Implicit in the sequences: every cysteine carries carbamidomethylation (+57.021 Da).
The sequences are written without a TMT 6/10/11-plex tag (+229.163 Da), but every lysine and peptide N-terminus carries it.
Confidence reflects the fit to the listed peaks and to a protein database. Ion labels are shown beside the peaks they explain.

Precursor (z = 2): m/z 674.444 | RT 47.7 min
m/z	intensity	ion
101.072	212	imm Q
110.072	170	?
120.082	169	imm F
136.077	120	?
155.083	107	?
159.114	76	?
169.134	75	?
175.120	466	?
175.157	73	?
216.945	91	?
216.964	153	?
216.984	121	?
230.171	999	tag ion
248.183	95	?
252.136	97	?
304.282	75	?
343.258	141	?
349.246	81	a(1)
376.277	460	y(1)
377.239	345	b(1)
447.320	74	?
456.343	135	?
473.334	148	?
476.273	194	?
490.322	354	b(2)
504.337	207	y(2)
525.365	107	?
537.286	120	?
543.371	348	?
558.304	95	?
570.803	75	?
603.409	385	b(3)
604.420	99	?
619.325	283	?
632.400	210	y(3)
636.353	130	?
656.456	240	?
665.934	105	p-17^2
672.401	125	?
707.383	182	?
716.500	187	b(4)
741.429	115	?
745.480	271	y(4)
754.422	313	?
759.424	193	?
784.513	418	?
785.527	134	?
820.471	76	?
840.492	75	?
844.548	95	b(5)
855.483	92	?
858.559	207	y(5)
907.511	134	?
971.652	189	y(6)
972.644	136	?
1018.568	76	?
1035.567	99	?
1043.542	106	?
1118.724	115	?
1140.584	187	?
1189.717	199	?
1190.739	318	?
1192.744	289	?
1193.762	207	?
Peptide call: FLLLQQK
Confidence: high, 99%
Modifications: only the fixed ones
Chemical formula: C59[13C]8H112N12[15N]2O14
Theoretical neutral mass: 1346.8692 Da
Bonds covered: 6 of 6
Organism: Rattus norvegicus
Probably mixed in: M(+15.99)VPVSVQQSLAVFSQR, 3+, precursor 674.37. Ions: y(1) 175.120, b(2) 476.273, y(5) 636.353, b(4) 672.401, y(6) 707.383, y(7) 820.471, y(9) 1035.567

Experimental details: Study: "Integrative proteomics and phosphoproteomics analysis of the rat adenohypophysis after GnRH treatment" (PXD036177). Source species: Rattus norvegicus. Proteins were subjected to digestion with trypsin. Spectra were recorded on Q Exactive HF using HCD fragmentation.